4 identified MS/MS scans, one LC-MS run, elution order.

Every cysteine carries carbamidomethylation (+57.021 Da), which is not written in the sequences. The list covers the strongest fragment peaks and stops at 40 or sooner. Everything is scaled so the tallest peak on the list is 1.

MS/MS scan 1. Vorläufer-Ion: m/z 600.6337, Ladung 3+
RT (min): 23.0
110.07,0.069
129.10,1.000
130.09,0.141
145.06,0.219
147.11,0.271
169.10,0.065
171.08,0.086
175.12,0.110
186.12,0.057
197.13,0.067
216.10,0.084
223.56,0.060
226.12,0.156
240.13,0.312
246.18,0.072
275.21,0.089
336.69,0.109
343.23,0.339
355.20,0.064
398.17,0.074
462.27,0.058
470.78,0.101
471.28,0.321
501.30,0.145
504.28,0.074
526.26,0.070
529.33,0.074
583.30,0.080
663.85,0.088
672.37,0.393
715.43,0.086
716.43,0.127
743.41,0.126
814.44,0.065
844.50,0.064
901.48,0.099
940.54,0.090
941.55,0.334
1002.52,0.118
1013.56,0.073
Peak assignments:
ion	m/z
y1	147.11
y2	275.21
y5	504.28
y7	672.37
y7²⁺	336.69
y8	743.41
y9	814.44
y10	901.48
y11	1002.52
y15²⁺	663.85
b2	145.06
b3	216.10
y1-H2O	129.10
y1-NH3	130.09
int. PAG	226.12
int. AAP	240.13
int. PAGGD	398.17
int. PAGGDK	526.26
Ranked matches:
- SGAGSGGPGGLTSAAPAGGDKK (prob. 99%)
Apparently also in the isolation window: EKPQTLPSAVK (2+, m/z 599.35): y2 246.18, b3 355.20, y5 501.30, y7 715.43, y9 940.54

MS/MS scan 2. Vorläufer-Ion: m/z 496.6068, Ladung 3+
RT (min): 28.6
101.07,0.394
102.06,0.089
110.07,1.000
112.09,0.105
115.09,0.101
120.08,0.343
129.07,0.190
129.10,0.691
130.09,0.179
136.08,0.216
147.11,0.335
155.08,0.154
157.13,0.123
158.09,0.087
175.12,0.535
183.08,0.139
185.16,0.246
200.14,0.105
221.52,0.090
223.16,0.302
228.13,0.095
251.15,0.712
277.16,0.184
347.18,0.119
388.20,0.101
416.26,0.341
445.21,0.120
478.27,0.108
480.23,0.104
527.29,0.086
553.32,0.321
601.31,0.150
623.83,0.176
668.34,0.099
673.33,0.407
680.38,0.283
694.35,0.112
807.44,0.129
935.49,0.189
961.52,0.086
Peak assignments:
ion	m/z
y1	175.12
y4	416.26
y5	553.32
y5²⁺	277.16
y6	668.34
y9	961.52
y11²⁺	623.83
y12²⁺	680.38
b2	129.07
b5	527.29
b9	935.49
y1-NH3	158.09
a2	101.07
Imm-E	102.06
Imm-H	110.07
Imm-R-NH3	112.09
Ranked matches:
- GALERPPVDHGLAR (prob. 99%)

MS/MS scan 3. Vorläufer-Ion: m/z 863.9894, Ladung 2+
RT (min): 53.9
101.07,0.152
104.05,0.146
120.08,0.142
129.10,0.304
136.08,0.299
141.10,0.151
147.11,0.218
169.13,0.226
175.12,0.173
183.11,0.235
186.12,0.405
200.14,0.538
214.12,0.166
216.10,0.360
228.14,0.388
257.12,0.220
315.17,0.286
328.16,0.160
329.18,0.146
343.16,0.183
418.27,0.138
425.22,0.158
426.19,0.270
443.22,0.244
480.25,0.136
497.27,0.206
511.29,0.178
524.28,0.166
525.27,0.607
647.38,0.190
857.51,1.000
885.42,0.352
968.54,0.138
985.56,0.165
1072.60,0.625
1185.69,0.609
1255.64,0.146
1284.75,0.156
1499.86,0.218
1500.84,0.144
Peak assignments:
ion	m/z
y1	147.11
y4	418.27
y6	647.38
y8	857.51
y9	985.56
y10	1072.60
y11	1185.69
y12	1284.75
y14	1499.86
b2	228.14
b3	329.18
b4	443.22
y1-H2O	129.10
y9-NH3	968.54
b4-H2O	425.22
b4-NH3	426.19
b5-H2O	524.28
b5-NH3	525.27
a1	101.07
a2	200.14
int. NV-CO	186.12
int. NV	214.12
int. TN	216.10
int. VTN	315.17
int. PLTQA	511.29
Ranked matches:
- QVTNVLSQPLTQATVK (prob. 99%)

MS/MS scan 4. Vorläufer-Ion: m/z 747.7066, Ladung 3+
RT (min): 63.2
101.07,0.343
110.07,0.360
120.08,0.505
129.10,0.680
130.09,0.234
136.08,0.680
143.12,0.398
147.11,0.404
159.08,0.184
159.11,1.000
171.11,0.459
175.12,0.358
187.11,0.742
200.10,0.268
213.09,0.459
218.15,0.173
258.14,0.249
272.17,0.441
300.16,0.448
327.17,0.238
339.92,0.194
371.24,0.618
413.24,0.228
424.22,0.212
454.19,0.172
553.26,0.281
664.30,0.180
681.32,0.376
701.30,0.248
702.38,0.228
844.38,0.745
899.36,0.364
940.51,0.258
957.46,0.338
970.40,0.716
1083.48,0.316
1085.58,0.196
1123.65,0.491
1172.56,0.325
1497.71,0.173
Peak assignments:
ion	m/z
y1	147.11
y3	424.22
y4	553.26
y5	681.32
y6	844.38
y7	957.46
y10	1172.56
y13	1497.71
b2	187.11
b3	258.14
y1-H2O	129.10
y1-NH3	130.09
y5-NH3	664.30
b4-H2O	327.17
a2	159.11
int. VA-CO	143.12
int. AS	159.08
int. VA	171.11
int. PD	213.09
Imm-Q	101.07
Imm-Y	136.08
Ranked matches:
- SVASLGTQPDLGSALYQENYK (prob. 99%)

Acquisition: Sample organism: Homo sapiens. Sample conditions: material: liver tissue; method: LC-MS/MS, Q Exactive HF. Fragmentation used: HCD.